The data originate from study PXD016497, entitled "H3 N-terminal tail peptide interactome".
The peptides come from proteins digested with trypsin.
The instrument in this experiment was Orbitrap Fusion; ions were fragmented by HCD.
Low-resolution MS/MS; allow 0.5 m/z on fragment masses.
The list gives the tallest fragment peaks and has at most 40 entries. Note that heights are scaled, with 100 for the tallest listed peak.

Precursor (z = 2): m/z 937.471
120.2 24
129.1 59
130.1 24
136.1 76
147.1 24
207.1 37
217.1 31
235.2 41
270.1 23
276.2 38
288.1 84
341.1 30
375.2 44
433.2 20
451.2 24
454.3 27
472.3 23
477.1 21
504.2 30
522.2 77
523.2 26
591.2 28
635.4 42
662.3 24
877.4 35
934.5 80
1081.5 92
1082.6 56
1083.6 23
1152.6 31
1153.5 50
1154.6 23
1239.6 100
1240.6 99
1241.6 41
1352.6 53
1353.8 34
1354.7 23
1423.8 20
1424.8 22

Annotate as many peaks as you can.
120.2 Imm-F, 129.1 y1-H2O, 136.1 Imm-Y, 147.1 y1, 207.1 a2, 217.1 b2-H2O, 235.2 b2, 276.2 y2, 375.2 y3, 433.2 b4-H2O, 451.2 b4, 504.2 b5-H2O or y4-H2O, 522.2 y4 or b5, 635.4 y5, 877.4 y8, 934.5 y9, 1081.5 y10, 1082.6 y10 M+1, 1152.6 y11, 1239.6 y12, 1352.6 y13 or b14, 1423.8 y14, 1424.8 y14 M+1

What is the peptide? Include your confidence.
{"AYSEALSAFGNGALFVEK": "99%"}

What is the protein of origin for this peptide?
Pyruvate carboxylase (LOC108715122, A0A1L8GCZ4), residues 220 to 237; the same sequence is also encoded elsewhere (other genes: 1).

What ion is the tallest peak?
m/z 1239.6 corresponds to y12, i.e. the last 12 residues (SAFGNGALFVEK), charge 1+.

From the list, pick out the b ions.
b2 and b4.